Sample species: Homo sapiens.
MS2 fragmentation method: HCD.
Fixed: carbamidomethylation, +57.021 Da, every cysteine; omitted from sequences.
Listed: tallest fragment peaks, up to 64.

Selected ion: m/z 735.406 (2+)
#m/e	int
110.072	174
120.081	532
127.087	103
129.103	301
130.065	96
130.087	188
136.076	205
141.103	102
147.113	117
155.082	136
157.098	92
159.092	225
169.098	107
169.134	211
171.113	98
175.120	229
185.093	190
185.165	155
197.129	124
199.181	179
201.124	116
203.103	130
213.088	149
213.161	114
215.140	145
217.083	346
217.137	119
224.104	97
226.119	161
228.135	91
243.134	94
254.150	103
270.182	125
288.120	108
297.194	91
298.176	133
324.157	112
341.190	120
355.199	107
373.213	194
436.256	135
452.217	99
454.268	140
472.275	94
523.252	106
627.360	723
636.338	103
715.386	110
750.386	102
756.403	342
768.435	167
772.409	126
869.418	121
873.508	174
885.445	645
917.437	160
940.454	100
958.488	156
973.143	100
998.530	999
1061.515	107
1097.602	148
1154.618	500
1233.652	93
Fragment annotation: 998.530 [y9] | 627.360 [y6] | 885.445 [y8] | 1154.618 [y11] | 756.403 [y7] | 175.120 [y1] | 373.213 [b4] | 185.093 [b2-H2O] | 1097.602 [y10] | 454.268 [b5-H2O] | 298.176 [b3-H2O] | 203.103 [b2] | 270.182 [int. IGV] | 355.199 [b4-H2O] | 472.275 [b5]
Candidate peptides:
- TTIGVLEEPLGNAR	secure, 99%
Mods: none
Chemical formula: C63H108N18O22
Theoretical neutral mass: 1468.7886 Da
Organism: Homo sapiens
Stretches of unproven order: P9-A13